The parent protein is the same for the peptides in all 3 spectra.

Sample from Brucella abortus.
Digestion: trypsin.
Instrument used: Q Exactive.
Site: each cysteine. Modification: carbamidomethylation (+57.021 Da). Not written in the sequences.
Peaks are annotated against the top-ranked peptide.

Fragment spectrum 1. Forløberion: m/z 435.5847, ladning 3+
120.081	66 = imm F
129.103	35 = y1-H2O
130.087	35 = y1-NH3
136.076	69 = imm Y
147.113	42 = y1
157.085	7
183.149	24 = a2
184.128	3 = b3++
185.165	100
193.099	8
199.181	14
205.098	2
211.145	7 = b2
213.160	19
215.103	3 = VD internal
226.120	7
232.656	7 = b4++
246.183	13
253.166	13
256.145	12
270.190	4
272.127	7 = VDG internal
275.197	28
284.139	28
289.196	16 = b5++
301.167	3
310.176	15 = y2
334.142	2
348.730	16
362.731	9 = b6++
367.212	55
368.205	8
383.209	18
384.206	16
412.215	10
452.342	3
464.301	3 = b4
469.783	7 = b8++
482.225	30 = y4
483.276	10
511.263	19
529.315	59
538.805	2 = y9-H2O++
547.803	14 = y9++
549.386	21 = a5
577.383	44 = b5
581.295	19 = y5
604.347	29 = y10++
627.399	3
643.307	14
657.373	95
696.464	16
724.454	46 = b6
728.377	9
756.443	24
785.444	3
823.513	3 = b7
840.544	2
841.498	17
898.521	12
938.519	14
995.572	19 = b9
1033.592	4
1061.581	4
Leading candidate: PIRPLFVDGYK, 99%

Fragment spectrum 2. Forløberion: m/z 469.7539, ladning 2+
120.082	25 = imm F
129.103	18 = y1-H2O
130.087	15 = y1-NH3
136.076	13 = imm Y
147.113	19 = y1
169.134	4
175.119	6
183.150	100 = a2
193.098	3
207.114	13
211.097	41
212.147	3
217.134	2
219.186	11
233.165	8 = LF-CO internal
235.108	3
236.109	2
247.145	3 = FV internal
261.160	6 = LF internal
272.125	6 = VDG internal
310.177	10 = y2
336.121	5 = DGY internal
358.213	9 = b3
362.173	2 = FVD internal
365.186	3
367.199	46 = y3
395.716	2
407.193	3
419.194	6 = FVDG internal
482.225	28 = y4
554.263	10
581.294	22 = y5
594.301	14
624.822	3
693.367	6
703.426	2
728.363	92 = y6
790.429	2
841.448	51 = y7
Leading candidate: PLFVDGYK, 99%

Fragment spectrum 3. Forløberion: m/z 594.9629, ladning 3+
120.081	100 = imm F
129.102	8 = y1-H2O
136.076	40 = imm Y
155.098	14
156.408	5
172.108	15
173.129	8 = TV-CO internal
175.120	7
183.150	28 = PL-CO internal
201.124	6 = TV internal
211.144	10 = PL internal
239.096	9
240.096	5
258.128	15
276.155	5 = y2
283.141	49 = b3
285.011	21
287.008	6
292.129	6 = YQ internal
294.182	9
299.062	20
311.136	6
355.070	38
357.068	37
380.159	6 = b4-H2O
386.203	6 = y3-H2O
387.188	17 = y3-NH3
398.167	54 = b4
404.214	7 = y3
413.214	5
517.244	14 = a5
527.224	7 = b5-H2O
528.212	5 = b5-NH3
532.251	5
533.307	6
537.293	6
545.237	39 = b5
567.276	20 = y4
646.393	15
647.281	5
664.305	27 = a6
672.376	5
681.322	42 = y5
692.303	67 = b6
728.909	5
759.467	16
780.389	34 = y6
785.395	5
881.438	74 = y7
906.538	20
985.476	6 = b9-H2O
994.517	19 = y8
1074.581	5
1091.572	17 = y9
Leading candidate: PGQDFFPLTVNYQEK, 99%

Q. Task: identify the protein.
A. Polyribonucleotide nucleotidyltransferase (pnp, Q57A96).

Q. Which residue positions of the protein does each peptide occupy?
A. PGQDFFPLTVNYQEK (52-66), PIRPLFVDGYK (98-108), PLFVDGYK (101-108).

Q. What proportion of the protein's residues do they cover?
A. 4% coverage, from 26 of 714 residues.